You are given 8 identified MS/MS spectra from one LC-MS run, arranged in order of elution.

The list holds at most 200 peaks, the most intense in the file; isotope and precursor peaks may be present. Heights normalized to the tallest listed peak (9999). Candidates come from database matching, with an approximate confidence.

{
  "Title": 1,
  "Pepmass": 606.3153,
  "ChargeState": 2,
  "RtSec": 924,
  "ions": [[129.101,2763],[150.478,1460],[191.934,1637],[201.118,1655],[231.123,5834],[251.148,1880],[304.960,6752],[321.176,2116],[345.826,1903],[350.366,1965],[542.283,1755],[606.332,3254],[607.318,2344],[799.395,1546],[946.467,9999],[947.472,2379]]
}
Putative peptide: KHFEAVNPNR
Chance of being right: 90%
Organism: Mus musculus | Order not fixed by the main ion series: K1-H2, A5-R10
Annotation:
542.283	b4
799.395	y7
946.467	y8
947.472	y8 isotope

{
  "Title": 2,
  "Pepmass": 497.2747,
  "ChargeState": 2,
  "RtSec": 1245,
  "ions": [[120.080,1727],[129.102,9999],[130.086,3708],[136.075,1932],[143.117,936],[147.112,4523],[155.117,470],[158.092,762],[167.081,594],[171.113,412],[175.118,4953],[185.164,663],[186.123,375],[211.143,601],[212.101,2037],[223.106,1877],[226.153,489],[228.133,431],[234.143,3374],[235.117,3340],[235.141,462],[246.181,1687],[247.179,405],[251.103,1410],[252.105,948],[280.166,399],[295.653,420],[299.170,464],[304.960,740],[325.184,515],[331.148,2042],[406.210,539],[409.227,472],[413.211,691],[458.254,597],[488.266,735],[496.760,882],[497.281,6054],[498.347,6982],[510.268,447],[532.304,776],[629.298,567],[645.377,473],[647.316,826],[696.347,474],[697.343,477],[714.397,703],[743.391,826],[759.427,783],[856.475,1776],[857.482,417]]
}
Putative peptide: HPNIQGISK
Chance of being right: 99%
Organism: Mus musculus | Order not fixed by the main ion series: none
Annotation:
129.102	y1-H2O
130.086	y1-NH3
147.112	y1
234.143	y2
235.117	b2
295.653	b5 2+
299.170	internal IQG
325.184	internal PNI
331.148	b3-H2O
413.211	internal NIQG
488.266	p-H2O 2+
532.304	y5
645.377	y6
647.316	b6
759.427	y7
856.475	y8
857.482	y8 isotope

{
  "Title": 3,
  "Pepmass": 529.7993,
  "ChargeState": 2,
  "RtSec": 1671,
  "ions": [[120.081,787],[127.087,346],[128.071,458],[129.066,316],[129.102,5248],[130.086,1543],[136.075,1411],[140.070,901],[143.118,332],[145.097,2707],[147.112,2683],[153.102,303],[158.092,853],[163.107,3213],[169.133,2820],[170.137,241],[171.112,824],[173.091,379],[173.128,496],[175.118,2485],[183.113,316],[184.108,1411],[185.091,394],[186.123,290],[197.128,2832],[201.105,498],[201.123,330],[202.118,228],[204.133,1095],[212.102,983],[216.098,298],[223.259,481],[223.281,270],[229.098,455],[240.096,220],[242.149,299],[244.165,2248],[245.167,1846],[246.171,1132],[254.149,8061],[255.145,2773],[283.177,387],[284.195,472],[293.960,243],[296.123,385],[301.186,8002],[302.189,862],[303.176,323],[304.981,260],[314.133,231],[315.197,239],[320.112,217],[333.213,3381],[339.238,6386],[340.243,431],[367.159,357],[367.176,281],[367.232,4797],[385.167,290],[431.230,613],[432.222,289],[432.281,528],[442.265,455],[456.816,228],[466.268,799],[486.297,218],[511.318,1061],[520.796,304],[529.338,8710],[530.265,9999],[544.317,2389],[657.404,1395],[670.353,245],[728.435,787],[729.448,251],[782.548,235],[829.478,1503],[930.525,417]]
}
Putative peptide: QTTAILQQR
Chance of being right: 90%
Organism: Mus musculus | Order not fixed by the main ion series: none
Annotation:
158.092	y1-NH3
175.118	y1
202.118	a2
212.102	b2-H2O
303.176	y2
314.133	b3-NH3
385.167	b4-NH3
431.230	y3
520.796	p-H2O 2+
544.317	y4
657.404	y5
728.435	y6
829.478	y7
930.525	y8

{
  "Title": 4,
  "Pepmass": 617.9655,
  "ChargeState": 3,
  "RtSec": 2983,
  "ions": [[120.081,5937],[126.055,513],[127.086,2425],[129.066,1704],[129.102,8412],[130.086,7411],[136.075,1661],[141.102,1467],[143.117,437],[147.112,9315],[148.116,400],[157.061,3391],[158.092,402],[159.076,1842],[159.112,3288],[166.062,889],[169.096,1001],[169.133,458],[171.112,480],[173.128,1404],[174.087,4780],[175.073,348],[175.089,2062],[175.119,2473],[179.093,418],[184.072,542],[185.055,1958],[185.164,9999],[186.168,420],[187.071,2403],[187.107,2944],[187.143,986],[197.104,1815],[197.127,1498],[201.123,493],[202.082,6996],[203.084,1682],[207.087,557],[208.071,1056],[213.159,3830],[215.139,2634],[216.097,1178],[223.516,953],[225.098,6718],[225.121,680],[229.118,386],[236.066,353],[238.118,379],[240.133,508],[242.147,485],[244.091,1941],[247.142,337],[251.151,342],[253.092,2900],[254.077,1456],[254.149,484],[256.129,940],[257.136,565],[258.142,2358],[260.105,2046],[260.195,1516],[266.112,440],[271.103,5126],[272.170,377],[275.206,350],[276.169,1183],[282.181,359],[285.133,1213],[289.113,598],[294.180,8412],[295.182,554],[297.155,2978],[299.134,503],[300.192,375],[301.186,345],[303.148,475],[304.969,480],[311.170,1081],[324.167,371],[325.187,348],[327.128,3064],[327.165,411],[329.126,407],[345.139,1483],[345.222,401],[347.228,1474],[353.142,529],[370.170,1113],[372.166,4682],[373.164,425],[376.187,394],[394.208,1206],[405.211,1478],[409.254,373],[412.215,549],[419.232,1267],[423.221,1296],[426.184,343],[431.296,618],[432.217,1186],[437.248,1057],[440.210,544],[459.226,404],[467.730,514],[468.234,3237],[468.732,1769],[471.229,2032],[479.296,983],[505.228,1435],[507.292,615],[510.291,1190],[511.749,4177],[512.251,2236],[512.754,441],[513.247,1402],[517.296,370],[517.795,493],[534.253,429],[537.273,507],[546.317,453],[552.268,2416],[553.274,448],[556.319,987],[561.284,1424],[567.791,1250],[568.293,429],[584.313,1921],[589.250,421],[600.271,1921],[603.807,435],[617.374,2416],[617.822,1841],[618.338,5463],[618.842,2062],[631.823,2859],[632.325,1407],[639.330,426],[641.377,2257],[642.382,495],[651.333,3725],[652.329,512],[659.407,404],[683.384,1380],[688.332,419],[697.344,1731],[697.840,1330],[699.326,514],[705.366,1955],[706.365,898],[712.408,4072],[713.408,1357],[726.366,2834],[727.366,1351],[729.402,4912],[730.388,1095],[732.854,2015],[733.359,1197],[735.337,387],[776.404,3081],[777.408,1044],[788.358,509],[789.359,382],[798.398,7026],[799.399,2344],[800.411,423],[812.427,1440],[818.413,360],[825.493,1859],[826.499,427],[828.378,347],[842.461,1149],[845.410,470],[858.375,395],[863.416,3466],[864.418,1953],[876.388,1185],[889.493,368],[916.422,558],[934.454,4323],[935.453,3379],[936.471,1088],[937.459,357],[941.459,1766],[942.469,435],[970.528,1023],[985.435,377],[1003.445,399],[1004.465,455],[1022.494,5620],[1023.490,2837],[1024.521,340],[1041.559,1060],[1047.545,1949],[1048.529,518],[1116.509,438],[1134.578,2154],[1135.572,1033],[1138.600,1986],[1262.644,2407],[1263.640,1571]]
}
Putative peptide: NSSVAMGASLAHSEYSLK
Chance of being right: 99%
Organism: Mus musculus | Order not fixed by the main ion series: N1-S2, G7-A8
Annotation:
129.102	y1-H2O
130.086	y1-NH3
136.075	imm Y
147.112	y1
148.116	y1 isotope
174.087	a2
184.072	b2-H2O
185.055	b2-NH3
202.082	b2
203.084	b2 isotope
216.097	internal GAS
240.133	internal SVA-H2O
258.142	internal SVA
260.105	internal AMG
260.195	y2
271.103	b3-H2O
289.113	b3
311.170	y5-H2O 2+
347.228	y3
370.170	b4-H2O
432.217	y7 2+
459.226	b5
467.730	y8 2+
510.291	y4
567.791	y10 2+
568.293	y10 2+ isotope
631.823	y12 2+
632.325	y12 2+ isotope
639.330	y5
688.332	y13-H2O 2+
697.344	y13 2+
697.840	y13 2+ isotope
726.366	y6
727.366	y6 isotope
732.854	y14 2+
733.359	y14 2+ isotope
845.410	y7-H2O
863.416	y7
864.418	y7 isotope
934.454	y8
935.453	y8 isotope
1047.545	y9
1134.578	y10
1135.572	y10 isotope
1262.644	y12
1263.640	y12 isotope

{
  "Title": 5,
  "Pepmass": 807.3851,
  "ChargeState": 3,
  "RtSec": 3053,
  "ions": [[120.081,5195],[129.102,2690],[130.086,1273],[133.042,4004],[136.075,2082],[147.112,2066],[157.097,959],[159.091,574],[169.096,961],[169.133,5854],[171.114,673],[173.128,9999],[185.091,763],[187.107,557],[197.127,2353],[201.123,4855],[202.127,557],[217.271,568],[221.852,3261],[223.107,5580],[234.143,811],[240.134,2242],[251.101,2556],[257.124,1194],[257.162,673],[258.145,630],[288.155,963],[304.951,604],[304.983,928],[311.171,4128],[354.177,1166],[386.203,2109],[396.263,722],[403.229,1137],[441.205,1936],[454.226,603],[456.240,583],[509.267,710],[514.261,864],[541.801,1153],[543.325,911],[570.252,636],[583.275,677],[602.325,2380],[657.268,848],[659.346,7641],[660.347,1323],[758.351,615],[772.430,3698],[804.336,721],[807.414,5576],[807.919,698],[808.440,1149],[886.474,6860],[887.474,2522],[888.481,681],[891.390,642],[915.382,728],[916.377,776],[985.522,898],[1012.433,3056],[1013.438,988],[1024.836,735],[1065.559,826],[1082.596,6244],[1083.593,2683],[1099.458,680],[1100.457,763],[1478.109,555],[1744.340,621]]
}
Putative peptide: TVSPAANSEFSSC(cam)PVNLGAQQQK
Chance of being right: 90%
Order not fixed by the main ion series: T1-V2, P4-A5, A6-C13, P14-V15, A19-Q20
Annotation:
120.081	imm F
129.102	y1-H2O
130.086	y1-NH3
133.042	imm C(cam)
147.112	y1
157.097	internal SP-CO
169.096	internal PA
169.133	internal PV-CO
171.114	internal LG
173.128	a2
185.091	internal SP
187.107	internal VS
197.127	internal PV
201.123	b2
202.127	b2 isotope
240.134	internal PAA
257.124	internal QQ
257.162	y2-H2O
258.145	y2-NH3
288.155	b3
311.171	internal PVN
354.177	internal PAAN
386.203	y3-NH3
403.229	y3
441.205	internal PAANS
456.240	b5
509.267	b6-H2O
514.261	y4-NH3
541.801	y10 2+
570.252	internal PAANSE
602.325	y5
659.346	y6
660.347	y6 isotope
772.430	y7
886.474	y8
887.474	y8 isotope
888.481	y8 2nd isotope
1065.559	y10-NH3
1082.596	y10
1083.593	y10 isotope

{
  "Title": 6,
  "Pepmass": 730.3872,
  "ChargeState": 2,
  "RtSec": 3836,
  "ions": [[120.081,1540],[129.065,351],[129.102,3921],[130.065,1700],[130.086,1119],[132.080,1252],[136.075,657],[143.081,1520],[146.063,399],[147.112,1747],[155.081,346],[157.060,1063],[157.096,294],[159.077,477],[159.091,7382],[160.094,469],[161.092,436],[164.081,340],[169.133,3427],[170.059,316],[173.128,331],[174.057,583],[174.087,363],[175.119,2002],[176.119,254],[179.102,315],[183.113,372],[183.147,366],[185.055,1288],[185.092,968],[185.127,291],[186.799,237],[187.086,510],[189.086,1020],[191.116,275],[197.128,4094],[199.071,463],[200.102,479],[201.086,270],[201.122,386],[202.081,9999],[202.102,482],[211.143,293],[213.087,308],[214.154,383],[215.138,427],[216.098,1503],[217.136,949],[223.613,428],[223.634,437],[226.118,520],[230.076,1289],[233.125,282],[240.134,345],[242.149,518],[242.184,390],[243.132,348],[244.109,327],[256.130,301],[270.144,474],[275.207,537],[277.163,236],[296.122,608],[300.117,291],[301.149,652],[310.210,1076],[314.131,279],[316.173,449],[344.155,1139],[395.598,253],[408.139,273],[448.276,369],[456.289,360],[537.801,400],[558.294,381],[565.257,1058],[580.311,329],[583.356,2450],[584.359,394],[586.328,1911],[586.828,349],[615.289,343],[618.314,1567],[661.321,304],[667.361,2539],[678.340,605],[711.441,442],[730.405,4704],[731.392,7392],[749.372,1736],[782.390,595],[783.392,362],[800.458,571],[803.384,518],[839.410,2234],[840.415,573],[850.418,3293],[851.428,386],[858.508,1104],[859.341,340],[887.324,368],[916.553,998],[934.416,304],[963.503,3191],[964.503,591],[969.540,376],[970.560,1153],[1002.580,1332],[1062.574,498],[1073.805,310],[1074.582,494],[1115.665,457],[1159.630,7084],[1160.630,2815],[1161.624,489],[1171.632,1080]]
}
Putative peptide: SNVPVLTALSSESR
Chance of being right: 99%
Organism: Mus musculus | Order not fixed by the main ion series: S1-N2, S10-S13
Annotation:
174.087	a2
175.119	y1
185.055	b2-NH3
202.081	b2
301.149	b3
310.210	internal PVL
565.257	y5
580.311	y11 2+
661.321	y6-NH3
678.340	y6
749.372	y7
850.418	y8
851.428	y8 isotope
963.503	y9
964.503	y9 isotope
1062.574	y10
1159.630	y11
1160.630	y11 isotope
1161.624	y11 2nd isotope

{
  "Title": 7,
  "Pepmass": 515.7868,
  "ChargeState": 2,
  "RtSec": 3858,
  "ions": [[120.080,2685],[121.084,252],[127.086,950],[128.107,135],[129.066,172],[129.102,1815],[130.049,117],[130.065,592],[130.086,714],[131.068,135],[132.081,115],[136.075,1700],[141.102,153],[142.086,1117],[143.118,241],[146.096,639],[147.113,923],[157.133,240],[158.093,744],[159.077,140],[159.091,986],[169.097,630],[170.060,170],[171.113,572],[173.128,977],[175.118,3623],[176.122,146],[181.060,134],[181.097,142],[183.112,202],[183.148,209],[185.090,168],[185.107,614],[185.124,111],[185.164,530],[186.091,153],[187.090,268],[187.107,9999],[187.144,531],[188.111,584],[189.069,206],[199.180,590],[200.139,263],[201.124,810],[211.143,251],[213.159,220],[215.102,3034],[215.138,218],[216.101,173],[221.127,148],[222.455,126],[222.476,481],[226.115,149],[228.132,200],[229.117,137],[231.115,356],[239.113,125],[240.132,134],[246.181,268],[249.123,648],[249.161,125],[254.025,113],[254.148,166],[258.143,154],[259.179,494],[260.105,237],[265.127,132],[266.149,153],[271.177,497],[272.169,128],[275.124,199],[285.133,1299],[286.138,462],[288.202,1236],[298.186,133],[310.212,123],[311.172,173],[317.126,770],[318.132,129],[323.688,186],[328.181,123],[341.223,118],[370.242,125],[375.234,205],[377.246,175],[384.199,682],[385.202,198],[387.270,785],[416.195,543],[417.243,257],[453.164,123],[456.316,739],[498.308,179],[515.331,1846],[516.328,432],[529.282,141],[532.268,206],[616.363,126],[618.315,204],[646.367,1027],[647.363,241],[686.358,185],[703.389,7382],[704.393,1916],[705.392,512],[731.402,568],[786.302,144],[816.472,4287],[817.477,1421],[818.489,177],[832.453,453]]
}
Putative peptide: DVLGMQVLR
Chance of being right: 99%
Organism: Mus musculus | Order not fixed by the main ion series: D1-V2, M5-Q6
Annotation:
143.118	internal LG-CO
158.093	y1-NH3
171.113	internal LG
175.118	y1
176.122	y1 isotope
185.164	internal VL-CO
187.107	a2
188.111	a2 isotope
189.069	internal GM
200.139	internal QV-CO
213.159	internal VL
215.102	b2
228.132	internal QV
260.105	internal MQ
271.177	y2-NH3
288.202	y2
317.126	internal GMQ
318.132	internal GMQ isotope
323.688	y5 2+
370.242	y3-NH3
387.270	y3
416.195	internal GMQV
646.367	y5
686.358	y6-NH3
703.389	y6
704.393	y6 isotope
705.392	y6 2nd isotope
816.472	y7
817.477	y7 isotope

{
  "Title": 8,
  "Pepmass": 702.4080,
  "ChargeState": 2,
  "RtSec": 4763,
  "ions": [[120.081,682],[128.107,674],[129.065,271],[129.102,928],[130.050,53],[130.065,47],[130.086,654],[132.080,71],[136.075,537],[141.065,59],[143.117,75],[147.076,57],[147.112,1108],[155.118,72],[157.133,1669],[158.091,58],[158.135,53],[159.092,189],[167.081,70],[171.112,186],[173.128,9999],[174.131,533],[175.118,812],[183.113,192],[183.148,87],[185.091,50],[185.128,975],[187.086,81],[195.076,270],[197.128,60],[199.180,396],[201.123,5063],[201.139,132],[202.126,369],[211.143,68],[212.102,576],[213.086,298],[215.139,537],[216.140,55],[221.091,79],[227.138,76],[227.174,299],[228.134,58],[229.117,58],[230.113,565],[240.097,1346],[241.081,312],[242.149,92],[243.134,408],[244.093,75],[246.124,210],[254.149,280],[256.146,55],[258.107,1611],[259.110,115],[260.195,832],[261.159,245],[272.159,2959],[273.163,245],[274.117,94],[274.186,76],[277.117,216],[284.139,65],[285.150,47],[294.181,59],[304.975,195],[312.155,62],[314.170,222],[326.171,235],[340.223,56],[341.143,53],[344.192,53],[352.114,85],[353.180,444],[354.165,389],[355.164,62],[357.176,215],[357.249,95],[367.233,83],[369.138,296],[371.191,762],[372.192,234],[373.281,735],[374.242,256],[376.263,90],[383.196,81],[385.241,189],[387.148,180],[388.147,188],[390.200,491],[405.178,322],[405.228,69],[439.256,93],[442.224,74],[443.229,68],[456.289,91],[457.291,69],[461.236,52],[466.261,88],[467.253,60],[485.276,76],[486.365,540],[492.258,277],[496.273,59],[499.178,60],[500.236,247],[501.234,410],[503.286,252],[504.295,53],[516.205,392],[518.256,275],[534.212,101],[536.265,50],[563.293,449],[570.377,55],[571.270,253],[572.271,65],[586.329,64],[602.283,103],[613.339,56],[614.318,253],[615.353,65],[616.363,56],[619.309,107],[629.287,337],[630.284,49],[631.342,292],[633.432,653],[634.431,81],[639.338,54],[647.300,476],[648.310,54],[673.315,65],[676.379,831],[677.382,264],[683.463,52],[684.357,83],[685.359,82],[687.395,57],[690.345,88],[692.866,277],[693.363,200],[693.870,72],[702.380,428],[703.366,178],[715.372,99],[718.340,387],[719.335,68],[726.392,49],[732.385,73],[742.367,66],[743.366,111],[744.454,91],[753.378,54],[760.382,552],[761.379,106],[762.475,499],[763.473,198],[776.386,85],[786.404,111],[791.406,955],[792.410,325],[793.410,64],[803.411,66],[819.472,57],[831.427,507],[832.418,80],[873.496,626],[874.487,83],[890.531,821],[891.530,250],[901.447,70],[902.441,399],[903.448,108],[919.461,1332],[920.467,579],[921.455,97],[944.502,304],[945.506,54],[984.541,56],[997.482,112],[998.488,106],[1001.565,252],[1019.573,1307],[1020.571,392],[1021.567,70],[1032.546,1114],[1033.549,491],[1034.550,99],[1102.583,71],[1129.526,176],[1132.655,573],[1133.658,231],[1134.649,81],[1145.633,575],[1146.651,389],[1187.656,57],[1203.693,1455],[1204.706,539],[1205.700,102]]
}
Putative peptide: TVALEQEFLLIK
Chance of being right: 99%
Organism: Mus musculus | Order not fixed by the main ion series: T1-V2
Annotation:
120.081	imm F
129.102	y1-H2O
130.086	y1-NH3
143.117	internal VA-CO
147.112	y1
157.133	internal AL-CO
158.135	internal AL-CO isotope
171.112	internal VA
173.128	a2
174.131	a2 isotope
183.113	b2-H2O
185.128	internal AL
199.180	internal LL-CO
201.123	b2
202.126	b2 isotope
215.139	internal LE-CO
216.140	internal LE-CO isotope
227.174	internal LL
230.113	internal EQ-CO
240.097	internal EQ-H2O
243.134	internal LE
254.149	b3-H2O
258.107	internal EQ
259.110	internal EQ isotope
260.195	y2
261.159	internal FL
272.159	b3
273.163	b3 isotope
277.117	internal EF
314.170	internal ALE
353.180	internal LEQ-H2O
357.249	a4
367.233	b4-H2O
369.138	internal EQE-H2O
371.191	internal LEQ
372.192	internal EFL-H2O
373.281	y3
374.242	internal FLL
385.241	b4
387.148	internal EQE
390.200	internal EFL
405.178	internal QEF
486.365	y4
496.273	b5-H2O
500.236	internal LEQE
503.286	internal EFLL
518.256	internal QEFL
633.432	y5
634.431	y5 isotope
753.378	b7-H2O
762.475	y6
763.473	y6 isotope
873.496	y7-NH3
890.531	y7
891.530	y7 isotope
1001.565	y8-H2O
1019.573	y8
1020.571	y8 isotope
1021.567	y8 2nd isotope
1132.655	y9
1133.658	y9 isotope
1203.693	y10
1204.706	y10 isotope
1205.700	y10 2nd isotope

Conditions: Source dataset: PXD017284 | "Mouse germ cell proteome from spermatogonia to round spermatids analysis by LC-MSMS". Source species: Mus musculus. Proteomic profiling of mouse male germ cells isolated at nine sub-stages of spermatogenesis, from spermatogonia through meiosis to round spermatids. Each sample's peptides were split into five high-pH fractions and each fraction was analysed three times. Recorded for this sample: material: male germ cells; fraction: fraction 3. The proteins underwent trypsin digestion. Instrument and fragmentation method: Q Exactive HF, HCD.